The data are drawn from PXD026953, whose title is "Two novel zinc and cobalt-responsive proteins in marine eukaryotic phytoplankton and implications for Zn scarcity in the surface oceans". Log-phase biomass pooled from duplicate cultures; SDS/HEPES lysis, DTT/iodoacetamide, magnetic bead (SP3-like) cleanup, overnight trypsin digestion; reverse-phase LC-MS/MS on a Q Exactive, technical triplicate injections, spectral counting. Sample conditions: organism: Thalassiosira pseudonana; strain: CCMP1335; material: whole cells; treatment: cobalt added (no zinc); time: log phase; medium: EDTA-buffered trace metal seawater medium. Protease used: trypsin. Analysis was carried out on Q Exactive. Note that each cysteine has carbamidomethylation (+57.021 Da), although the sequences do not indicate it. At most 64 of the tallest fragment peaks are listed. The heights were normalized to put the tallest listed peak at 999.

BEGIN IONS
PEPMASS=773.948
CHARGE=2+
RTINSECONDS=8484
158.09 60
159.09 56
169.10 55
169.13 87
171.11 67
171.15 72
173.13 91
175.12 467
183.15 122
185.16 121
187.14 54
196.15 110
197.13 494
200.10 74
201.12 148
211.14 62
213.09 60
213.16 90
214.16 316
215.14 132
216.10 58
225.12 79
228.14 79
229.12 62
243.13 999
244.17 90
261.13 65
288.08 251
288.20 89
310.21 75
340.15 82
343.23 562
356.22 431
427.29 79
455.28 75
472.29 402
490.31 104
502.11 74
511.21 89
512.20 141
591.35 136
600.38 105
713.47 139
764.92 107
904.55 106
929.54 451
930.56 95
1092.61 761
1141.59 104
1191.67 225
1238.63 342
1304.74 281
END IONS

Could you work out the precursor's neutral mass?
1545.881 Da, calculated as (m/z − 1.00728) × 2.

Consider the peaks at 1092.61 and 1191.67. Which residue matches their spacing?
The spacing of 99.06 matches valine (V), whose residue mass is 99.07.

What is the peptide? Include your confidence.
1. LELVYSELKPSIR	99%

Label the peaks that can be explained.
y1+ 175.12, y2+ 288.20, y4+ 472.29, y5+ 600.38, y6+ 713.47, y8+ 929.54, y9+ 1092.61, y10+ 1191.67, b2+ 243.13, b3+ 356.22, y1-NH3+ 158.09, b2-H2O+ 225.12, a2+ 215.14, internal SI-CO 173.13, internal LV-CO 185.16, internal SI 201.12, internal LV 213.16

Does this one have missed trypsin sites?
None present.